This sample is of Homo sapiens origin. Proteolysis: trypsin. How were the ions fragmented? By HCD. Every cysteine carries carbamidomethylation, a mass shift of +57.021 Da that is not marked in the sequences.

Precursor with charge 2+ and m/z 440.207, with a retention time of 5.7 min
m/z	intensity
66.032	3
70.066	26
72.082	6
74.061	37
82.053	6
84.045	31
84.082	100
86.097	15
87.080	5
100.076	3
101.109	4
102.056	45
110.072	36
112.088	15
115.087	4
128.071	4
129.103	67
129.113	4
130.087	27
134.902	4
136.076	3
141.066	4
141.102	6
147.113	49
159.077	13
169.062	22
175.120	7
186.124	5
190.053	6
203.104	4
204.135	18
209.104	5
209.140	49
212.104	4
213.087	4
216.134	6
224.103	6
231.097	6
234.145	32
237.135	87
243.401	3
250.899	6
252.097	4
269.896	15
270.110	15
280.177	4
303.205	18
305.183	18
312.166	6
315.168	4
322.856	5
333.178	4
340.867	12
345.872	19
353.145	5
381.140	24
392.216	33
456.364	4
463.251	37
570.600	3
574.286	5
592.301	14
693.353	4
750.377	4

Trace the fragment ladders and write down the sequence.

Precursor: m/z 440.207; charge: 2+; neutral mass: 878.399 Da.

From the C-terminus, the y series, with water plus one proton (19.018) as its origin:
y1 147.113: +128.095 = K
y2 234.145: +87.032 = S
y3 305.183: +71.038 = A
y4 392.216: +87.033 = S
y5 463.251: +71.035 = A
y6 592.301: +129.050 = E
y7 693.353: +101.052 = T
y8 750.377: +57.024 = G
What is left from the last y ion to MH+: 129.03 = E

EGTEASASK is the matched peptide, and its calculated mass is 878.398 Da.

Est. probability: 99%
Identified fragments:
147.113 y1
234.145 y2
305.183 y3
392.216 y4
463.251 y5
592.301 y6
693.353 y7
750.377 y8
129.103 y1-H2O
130.087 y1-NH3
216.134 y2-H2O
574.286 y6-H2O
169.062 b2-H2O
270.110 b3-H2O
102.056 a1
159.077 a2
74.061 imm. T
84.045 imm. E-H2O
84.082 imm. K-NH3
101.109 imm. K